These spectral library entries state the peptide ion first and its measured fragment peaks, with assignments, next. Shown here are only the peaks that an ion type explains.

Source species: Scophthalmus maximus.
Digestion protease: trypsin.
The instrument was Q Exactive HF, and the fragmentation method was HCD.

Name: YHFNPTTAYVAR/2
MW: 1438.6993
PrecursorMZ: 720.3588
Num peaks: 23
110.071 16 H immonium
120.081 16 F immonium
136.076 6 Y immonium
173.092 63 int(TA)
175.118 12 y1
257.141 4 int(HF-CO)
273.135 18 a2
285.134 5 int(HF)
301.129 100 b2
399.177 3 int(HFN)
439.738 3 y8^2
448.198 37 b3
534.247 5 a4
562.239 14 b4
579.322 3 y5
638.824 26 y11^2
680.371 4 y6
711.345 11 precursor-H2O^2
711.838 18 precursor-NH3^2
781.422 5 y7
878.473 70 y8
992.516 58 y9
1139.583 99 y10
Match probability: 99%

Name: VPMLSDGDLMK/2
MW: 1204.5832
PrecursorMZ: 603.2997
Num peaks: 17
129.102 14 y1-H2O
130.087 8 y1-NH3
147.113 24 y1
169.133 19 a2
197.129 23 b2
278.156 6 y2
328.167 7 b3
342.185 13 int(PML)
391.237 8 y3
553.765 100 y10^2
563.285 11 y5
678.308 8 y6
765.345 50 y7
815.356 6 b8
878.430 63 y8
1009.468 49 y9
1106.521 17 y10
Match probability: 99%

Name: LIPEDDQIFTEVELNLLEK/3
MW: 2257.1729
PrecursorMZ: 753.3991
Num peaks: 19
120.081 100 F immonium
129.102 21 y1-H2O
147.113 25 y1
199.180 68 a2
227.176 25 b2
258.145 9 y2-H2O
389.239 11 y3
585.217 19 int(PEDDQ)
616.370 18 y5
698.300 43 int(PEDDQI)
729.451 22 y6
858.493 55 y7
924.470 12 b8
957.562 28 y8
1007.518 10 y17-H2O^2
1016.514 14 y17^2
1086.597 15 y9
1187.644 22 y10
1334.713 17 y11
Match probability: 99%

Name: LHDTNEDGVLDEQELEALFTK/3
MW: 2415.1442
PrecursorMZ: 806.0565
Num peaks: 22
110.072 14 H immonium
120.081 27 F immonium
129.103 33 y1-H2O
147.113 22 y1
248.161 25 y2
251.150 14 b2
314.170 15 int(LEA)
358.160 12 int(LDE)
395.229 50 y3
508.310 15 y4
579.351 23 y5
708.392 36 y6
821.474 35 y7
882.362 67 b8
950.521 46 y8
953.430 21 a9
981.426 100 b9
1094.523 33 b10
1207.631 25 y10
1209.555 24 b11
1322.652 40 y11
1435.732 27 y12
Match probability: 99%